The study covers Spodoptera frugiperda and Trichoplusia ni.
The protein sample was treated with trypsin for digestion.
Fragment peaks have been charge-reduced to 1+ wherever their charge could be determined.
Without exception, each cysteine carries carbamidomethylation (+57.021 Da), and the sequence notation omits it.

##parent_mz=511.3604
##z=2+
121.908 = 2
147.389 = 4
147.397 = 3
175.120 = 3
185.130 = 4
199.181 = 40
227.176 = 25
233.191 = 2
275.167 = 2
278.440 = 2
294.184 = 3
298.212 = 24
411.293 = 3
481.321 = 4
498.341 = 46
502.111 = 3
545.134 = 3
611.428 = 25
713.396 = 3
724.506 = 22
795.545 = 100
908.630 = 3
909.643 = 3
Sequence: LLALLPLLR
Chance of being right: 0.99
PTMs: none
Precursor mass error: +0.3 ppm
Share of listed intensity explained: 90%
Protein match: Protein Smaug (LOC113503726, A0A7E5WN98)
Position in protein: 91-99
Taxon: Trichoplusia ni
Observed mass: 1020.706 Da
Order taken from the database: P6-L8
Assignments:
mz,ion
175.12,y1
185.13,int(LA)
199.18,a2
227.18,b2
298.21,b3
411.29,b4
481.32,y4-NH3
498.34,y4
611.43,y5
724.51,y6
795.55,y7
908.63,y8